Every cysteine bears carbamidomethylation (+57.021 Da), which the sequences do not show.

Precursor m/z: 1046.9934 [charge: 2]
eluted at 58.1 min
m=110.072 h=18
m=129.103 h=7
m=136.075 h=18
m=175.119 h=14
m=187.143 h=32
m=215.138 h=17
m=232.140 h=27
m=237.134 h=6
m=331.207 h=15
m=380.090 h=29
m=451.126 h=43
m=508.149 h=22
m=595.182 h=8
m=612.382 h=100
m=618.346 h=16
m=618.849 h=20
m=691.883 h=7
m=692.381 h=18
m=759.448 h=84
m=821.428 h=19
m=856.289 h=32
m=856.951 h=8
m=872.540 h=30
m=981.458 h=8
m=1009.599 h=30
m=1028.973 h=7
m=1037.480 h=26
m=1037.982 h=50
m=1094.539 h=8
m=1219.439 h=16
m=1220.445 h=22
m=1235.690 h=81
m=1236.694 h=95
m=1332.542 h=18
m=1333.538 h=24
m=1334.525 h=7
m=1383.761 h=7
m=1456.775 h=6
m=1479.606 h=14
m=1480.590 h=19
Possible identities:
  CGYAGSN(deam)FPEHIFPALVGR, probability 0.90
Mods: deamidation on N7
Chemical formula: C95H137N25O27S
Calculated mass: 2091.9836 Da
Error: -5.4 ppm
Share of listed intensity explained: 62%
Backbone bonds with an ion: 11 of 18
Protein match: Actin-related protein 2 (ACTR2, P61160)
Location: 20-38
Species: Homo sapiens
Precursor neutral mass: 2091.972 Da
Residues whose order the peaks leave open: C1-Y3, G5-N7, P9-E10, P14-L16
Assignments: 110.072 is imm(H); 136.075 is imm(Y); 175.119 is y1+; 232.140 is y2+; 331.207 is y3+; 612.382 is y6+; 618.346 is y11++; 618.849 is y11++ 13C; 691.883 is y12++; 759.448 is y7+; 821.428 is y15++; 856.951 is y16++; 872.540 is y8+; 1009.599 is y9+; 1037.982 is parent-H2O++; 1235.690 is y11+; 1236.694 is y11+ 13C; 1334.525 is b12+

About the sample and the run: Taxonomy: Homo sapiens. The proteins had been digested by trypsin. The fragments were produced by HCD.